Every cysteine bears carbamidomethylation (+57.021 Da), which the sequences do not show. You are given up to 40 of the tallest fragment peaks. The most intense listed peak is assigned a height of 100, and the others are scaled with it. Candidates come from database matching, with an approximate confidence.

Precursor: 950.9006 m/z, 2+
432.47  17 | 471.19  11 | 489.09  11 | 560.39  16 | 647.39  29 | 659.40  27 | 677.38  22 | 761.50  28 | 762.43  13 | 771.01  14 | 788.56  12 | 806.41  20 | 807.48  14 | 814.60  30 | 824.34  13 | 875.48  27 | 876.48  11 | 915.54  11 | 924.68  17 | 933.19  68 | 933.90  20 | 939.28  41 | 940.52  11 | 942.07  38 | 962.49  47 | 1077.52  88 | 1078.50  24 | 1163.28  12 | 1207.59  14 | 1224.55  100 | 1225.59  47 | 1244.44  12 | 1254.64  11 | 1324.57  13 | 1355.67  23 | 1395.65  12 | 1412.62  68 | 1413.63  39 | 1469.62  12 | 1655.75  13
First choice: TGDSQGMFDSNNSGAGEVK
Match confidence: secure, 99%
Not ruled out: nothing close
Modified residues: none; Monoisotopic mass: 1899.7905 Da; Share of listed intensity explained: 82%
What each peak is:
432.47  y4
471.19  b5-18
560.39  y6
647.39  y7
659.40  b7-18
677.38  b7
761.50  y8
762.43  y8+i
771.01  y15^2
806.41  b8-18
814.60  y16^2
824.34  b8
875.48  y9
876.48  y9+i
939.28  b9
942.07  parent-18^2
962.49  y10
1077.52  y11
1078.50  y11+i
1207.59  y12-17
1224.55  y12
1225.59  y12+i
1254.64  b12
1324.57  b13-17
1355.67  y13
1395.65  y14-17
1412.62  y14
1413.63  y14+i
1469.62  b15
1655.75  b17

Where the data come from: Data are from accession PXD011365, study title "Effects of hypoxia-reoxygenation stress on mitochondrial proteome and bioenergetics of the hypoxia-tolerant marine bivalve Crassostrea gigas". The material is from Magallana gigas. Conditions of this sample: material: gill mitochondria; extract: phosphoprotein-enriched mitochondrial proteins. Peptides were generated by digestion with trypsin. Fragments were measured at unit resolution, so match them within 0.5 m/z.